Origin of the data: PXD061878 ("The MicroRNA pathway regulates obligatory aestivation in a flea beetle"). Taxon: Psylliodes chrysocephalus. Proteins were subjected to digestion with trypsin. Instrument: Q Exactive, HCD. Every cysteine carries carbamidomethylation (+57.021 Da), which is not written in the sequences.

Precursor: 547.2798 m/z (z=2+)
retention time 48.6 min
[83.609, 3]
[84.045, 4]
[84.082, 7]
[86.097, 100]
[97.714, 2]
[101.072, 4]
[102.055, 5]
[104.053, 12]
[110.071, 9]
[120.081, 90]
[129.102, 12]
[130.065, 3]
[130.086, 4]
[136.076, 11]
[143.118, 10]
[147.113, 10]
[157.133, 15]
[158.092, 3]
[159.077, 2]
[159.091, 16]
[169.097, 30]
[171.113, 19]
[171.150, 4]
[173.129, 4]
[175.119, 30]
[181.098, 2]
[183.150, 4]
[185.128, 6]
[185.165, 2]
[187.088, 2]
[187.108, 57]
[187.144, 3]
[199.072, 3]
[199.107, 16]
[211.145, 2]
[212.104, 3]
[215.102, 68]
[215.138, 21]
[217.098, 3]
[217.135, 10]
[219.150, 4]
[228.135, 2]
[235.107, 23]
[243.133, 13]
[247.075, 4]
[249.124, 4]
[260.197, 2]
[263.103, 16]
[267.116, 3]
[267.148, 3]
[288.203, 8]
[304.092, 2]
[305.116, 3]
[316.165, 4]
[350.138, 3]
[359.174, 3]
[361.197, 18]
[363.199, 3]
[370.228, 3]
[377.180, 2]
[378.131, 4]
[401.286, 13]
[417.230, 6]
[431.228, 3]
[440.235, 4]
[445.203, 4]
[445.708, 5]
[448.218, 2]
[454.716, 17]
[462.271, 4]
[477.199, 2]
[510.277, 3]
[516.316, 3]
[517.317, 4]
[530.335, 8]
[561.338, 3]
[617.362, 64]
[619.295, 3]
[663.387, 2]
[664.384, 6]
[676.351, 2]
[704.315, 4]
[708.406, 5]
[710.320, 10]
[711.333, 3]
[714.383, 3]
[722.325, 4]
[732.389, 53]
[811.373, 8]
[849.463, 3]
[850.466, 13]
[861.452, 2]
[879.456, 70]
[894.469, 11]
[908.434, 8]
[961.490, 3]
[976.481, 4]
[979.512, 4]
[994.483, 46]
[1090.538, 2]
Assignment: VDFDSELLR - 99%
Monoisotopic mass: 1092.5451 Da
Explained intensity: 62%
Bonds covered: 8 of 8
Source protein: Adenylosuccinate synthetase (PSYICH_LOCUS11060, A0A9P0CX26)
Protein positions: 203-211
Measured neutral mass: 1092.545 Da
Order taken from the database: none
Peak identities:
Imm-L/I	86.097
Imm-F	120.081
y7	879.456
b2	215.102
y5	617.362
a2	187.108
y6	732.389
y8	994.483
y1	175.119
internal-DF-CO	235.107
internal-EL-CO	215.138
internal-DF	263.103
internal-EL	243.133
y3	401.286
y2	288.203
y4	530.335
Imm-E	102.055
y8-H2O	976.481
internal-DFD	378.131
Imm-E-H2O	84.045
y7++	440.235
y1-NH3	158.092
y6-H2O	714.383
internal-FDS	350.138
y7-H2O++	431.228
y7-H2O	861.452
b4	477.199